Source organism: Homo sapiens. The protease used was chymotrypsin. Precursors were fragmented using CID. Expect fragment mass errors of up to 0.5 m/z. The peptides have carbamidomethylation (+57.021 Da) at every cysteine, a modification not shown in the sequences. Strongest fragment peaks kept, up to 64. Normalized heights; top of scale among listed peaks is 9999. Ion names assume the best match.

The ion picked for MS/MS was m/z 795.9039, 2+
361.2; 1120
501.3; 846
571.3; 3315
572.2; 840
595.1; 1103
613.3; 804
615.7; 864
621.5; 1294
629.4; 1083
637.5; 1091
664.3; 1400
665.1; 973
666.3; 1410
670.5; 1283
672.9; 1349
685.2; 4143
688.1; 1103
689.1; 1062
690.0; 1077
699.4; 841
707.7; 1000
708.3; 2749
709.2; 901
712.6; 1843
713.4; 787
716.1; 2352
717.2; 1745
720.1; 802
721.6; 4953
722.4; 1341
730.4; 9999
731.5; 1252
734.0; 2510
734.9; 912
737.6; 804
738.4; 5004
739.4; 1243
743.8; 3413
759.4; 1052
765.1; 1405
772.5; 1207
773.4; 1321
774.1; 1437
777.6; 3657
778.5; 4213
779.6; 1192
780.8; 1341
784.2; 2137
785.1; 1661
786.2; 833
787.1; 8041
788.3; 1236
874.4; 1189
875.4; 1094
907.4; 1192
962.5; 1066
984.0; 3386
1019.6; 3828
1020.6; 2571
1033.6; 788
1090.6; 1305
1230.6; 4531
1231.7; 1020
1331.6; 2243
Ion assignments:
m/z 361.2: y3
m/z 962.5: y9
m/z 1090.6: y10
m/z 501.3: b5
m/z 629.4: b6
m/z 716.1: b7
m/z 874.4: b9
m/z 1230.6: b12
m/z 1331.6: b13
m/z 730.4: b14^2+
m/z 699.4: y6-18 or b7-17
m/z 787.1: parent-18^2+
m/z 1231.7: b12 M+1
Putative IDs:
1) SGQEVQSSAKEVTQL | 99%
Mods: none | Elemental formula: C65H111N19O27 | Mass error: +2.2 ppm | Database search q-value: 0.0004 | Species: Homo sapiens | Observed mass: 1589.793 Da | Cleavage: one end was not made by the enzyme